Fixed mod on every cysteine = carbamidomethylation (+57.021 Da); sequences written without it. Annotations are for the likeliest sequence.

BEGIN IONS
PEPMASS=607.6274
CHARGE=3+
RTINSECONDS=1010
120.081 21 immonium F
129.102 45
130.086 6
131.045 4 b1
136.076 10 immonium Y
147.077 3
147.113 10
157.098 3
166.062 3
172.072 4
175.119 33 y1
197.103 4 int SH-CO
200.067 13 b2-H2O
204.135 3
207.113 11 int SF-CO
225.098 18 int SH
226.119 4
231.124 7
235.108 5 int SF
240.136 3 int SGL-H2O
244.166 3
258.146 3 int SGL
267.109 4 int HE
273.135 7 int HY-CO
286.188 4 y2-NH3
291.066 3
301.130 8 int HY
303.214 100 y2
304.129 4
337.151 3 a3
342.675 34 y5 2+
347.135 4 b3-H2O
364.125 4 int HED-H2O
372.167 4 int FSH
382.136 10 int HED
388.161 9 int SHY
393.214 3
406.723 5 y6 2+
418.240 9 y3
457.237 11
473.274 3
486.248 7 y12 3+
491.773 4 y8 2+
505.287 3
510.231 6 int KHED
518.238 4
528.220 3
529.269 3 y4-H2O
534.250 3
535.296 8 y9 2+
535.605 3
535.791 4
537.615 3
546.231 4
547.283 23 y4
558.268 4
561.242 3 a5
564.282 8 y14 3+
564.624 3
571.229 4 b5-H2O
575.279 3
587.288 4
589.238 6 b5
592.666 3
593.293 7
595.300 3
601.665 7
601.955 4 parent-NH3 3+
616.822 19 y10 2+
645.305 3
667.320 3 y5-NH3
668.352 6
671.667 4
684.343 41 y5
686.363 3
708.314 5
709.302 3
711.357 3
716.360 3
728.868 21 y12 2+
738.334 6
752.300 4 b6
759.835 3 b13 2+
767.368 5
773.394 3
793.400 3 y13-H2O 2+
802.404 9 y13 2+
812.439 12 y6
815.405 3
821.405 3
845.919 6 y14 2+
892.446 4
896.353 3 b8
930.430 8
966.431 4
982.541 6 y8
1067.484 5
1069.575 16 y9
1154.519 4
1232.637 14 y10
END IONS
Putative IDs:
#1 (carb)-SSFSHYSGLKHEDKR	0.99
Modified residues: carbamylation on the N-terminus; Elemental formula: C78H117N25O26; Intensity explained: 69%; Bond coverage: 13 of 14; Source protein: SERPINE1 mRNA-binding protein 1 (SERBP1, Q8NC51); Taxon: Homo sapiens; Measured neutral mass: 1819.860 Da

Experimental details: The sample under study is from Homo sapiens. Experimental condition: clinical group: histologically normal; time: adult; material: natural killer cells; extract: basic reversed-phase peptide fractionation; method: basic reversed-phase fractionation, LTQ Orbitrap Elite; fraction: 26. The peptides result from digestion with trypsin. Fragmented using HCD.